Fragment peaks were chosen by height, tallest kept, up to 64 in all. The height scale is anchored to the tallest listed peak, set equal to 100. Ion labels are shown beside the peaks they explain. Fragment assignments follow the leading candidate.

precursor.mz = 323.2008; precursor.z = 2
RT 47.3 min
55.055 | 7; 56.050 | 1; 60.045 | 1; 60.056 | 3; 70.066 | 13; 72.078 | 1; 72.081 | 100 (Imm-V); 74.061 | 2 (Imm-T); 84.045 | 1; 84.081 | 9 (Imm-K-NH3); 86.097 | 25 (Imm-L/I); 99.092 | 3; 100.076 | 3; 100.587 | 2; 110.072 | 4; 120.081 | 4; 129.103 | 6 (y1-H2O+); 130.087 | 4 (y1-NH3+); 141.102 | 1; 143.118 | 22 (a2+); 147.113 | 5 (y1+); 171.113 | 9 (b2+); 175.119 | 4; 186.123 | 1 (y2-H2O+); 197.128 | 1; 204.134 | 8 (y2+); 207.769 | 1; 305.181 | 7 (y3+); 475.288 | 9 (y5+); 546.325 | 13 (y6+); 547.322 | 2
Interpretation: VAGLTGK [very strong]
Formula: C28H52N8O9
Error: +2.0 ppm
Explained intensity: 81%
Backbone bonds with an ion: 5 of 6
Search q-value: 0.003
Source protein: protein deglycase (PARK7, H0YWD3)
Species: Taeniopygia guttata
Stretches of unproven order: G3-L4

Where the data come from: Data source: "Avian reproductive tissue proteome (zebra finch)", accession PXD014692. The sample under study is from Taeniopygia guttata. The sample: run type: fraction series; extract: RIPA buffer protein extract, SDS-PAGE in-gel tryptic digest. For digestion, trypsin was used. Mass spectrometer Q Exactive, fragmentation HCD.